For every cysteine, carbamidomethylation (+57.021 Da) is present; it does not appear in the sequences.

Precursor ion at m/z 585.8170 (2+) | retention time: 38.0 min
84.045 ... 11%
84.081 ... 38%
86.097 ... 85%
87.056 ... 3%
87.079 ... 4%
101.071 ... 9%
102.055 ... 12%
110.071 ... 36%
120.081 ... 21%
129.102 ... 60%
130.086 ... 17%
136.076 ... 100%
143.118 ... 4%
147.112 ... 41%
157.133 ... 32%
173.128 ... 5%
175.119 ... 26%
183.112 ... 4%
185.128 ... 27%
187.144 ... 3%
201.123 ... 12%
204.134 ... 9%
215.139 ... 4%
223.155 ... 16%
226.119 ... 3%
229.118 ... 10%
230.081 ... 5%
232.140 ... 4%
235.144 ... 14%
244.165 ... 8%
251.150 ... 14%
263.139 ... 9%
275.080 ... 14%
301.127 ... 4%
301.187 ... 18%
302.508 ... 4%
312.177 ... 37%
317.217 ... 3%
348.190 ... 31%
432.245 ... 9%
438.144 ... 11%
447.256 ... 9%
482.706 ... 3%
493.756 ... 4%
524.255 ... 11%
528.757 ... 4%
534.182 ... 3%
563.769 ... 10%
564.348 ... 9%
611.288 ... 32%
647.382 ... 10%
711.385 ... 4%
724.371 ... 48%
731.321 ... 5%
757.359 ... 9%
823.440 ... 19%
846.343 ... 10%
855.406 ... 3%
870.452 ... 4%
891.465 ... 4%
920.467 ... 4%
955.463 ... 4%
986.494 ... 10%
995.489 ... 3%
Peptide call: ALYVISPDHR (secure)
Molecular formula: C53H83N15O15 | Monoisotopic mass: 1169.6193 Da | Precursor mass error: +0.1 ppm | Intensity explained: 55% | Bonds covered: 7 of 9 | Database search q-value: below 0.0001 | Taxon: Nasonia vitripennis | Stretches of unproven order: A1-L2, P7-D8
Peak labels: 175.119 y1+; 312.177 y2+; 524.255 y4+; 611.288 y5+; 724.371 y6+; 823.440 y7+; 986.494 y8+; 493.756 y8++; 185.128 b2+; 348.190 b3+; 447.256 b4+; 157.133 a2+; 173.128 int(IS-CO); 183.112 int(IS-H2O); 201.123 int(IS); 235.144 int(YV-CO); 263.139 int(YV); 86.097 L/I immonium; 110.071 H immonium; 136.076 Y immonium

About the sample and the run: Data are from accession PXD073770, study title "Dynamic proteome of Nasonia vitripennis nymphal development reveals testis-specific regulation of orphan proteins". The sample is from Nasonia vitripennis. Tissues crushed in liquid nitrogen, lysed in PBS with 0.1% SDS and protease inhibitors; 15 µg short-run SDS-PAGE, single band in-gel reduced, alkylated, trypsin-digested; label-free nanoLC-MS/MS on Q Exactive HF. Proteins were cut into peptides with trypsin. The experiment used Q Exactive HF as its mass spectrometer.